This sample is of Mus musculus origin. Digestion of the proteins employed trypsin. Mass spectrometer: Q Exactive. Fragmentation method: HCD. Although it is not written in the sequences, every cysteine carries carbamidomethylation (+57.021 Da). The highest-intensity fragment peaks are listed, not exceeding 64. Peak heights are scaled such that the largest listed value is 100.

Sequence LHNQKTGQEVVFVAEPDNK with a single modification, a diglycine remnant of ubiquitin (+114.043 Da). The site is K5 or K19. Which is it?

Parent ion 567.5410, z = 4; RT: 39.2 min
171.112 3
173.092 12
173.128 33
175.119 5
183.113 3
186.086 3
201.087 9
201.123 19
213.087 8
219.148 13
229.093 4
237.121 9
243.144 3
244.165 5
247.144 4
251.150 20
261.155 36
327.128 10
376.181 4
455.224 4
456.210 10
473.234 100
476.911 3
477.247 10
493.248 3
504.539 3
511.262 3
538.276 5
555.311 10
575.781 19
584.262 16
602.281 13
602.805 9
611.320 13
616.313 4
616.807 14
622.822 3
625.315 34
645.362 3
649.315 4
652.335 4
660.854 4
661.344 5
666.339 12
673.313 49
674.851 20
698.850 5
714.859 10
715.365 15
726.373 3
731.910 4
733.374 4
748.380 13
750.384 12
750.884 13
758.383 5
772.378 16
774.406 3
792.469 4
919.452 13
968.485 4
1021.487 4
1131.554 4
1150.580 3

K5 carries the modification: LHNQK[GG]TGQEVVFVAEPDNK. K5 fits y(4) at 473.234, b(10)²⁺ at 625.315 and y(6) at 673.313; the alternative, K19, fails to.

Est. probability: 99%
Peak identities:
261.155,y(2)
376.181,y(3)
473.234,y(4)
237.121,y(4)²⁺
602.281,y(5)
673.313,y(6)
772.378,y(7)
919.452,y(8)
251.150,b(2)
493.248,b(4)
511.262,b(8)²⁺
575.781,b(9)²⁺
625.315,b(10)²⁺
674.851,b(11)²⁺
748.380,b(12)²⁺
243.144,y(2)-H2O
455.224,y(4)-H2O
456.210,y(4)-NH3
584.262,y(5)-H2O
616.313,b(10)-H2O²⁺
616.807,b(10)-NH3²⁺
666.339,b(11)-NH3²⁺
171.112,int(VA)
173.092,int(AE-CO)
186.086,int(GQ)
201.087,int(AE)
213.087,int(PD)
219.148,int(VF-CO)
247.144,int(VF)
327.128,int(PDN)